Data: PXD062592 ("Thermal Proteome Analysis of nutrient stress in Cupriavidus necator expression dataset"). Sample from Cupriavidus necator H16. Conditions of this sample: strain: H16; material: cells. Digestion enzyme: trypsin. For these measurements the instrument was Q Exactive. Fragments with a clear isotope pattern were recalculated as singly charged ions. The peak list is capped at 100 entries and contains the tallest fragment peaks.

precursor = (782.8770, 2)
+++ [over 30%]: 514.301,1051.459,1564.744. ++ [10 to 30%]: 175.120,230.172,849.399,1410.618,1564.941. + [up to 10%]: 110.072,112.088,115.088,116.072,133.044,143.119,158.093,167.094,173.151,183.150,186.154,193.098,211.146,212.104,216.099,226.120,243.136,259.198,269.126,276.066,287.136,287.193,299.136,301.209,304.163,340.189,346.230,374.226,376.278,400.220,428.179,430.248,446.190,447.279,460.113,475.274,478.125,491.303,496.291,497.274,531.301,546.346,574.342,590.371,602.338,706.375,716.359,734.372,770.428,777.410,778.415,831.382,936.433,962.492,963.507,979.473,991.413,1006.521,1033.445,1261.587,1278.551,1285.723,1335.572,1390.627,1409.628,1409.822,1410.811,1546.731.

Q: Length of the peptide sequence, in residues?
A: Peptide length = 12 residues.

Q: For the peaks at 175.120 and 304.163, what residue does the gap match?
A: Measured gap 129.043 versus residue mass 129.043: a match to glutamate (E).

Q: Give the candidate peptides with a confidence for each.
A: (+229.16)-GSTVC(+57.02)DSDPLER
Probability: 0.99

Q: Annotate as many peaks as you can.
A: 112.088 [R-NH3 immonium]; 133.044 [C(cam) immonium]; 158.093 [y1-NH3]; 175.120 [y1]; 183.150 [internal PL-CO]; 211.146 [internal PL]; 230.172 [intact tag]; 243.136 [internal LE]; 259.198 [a1]; 276.066 [internal C(+57.02)D]; 287.136 [y2-NH3]; 287.193 [b1]; 304.163 [y2]; 340.189 [internal PLE]; 346.230 [a2]; 374.226 [b2]; 400.220 [y3-NH3]; 447.279 [a3]; 475.274 [b3]; 478.125 [internal C(+57.02)DSD]; 496.291 [y4-H2O]; 497.274 [y4-NH3]; 514.301 [y4]; 546.346 [a4]; 574.342 [b4]; 706.375 [a5]; 716.359 [y6]; 734.372 [b5]; 831.382 [y7]; 849.399 [b6]; 936.433 [b7]; 991.413 [y8]; 1033.445 [b8-H2O]; 1051.459 [b8]; 1261.587 [b10]; 1278.551 [y11]; 1390.627 [b11]; 1564.744 [precursor]

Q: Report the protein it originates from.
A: Elongation factor G (H16_B1911, Q0JZY1), residues 44 to 55.

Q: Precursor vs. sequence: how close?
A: Using the theoretical m/z of 782.8774, one obtains an error of -0.5 ppm.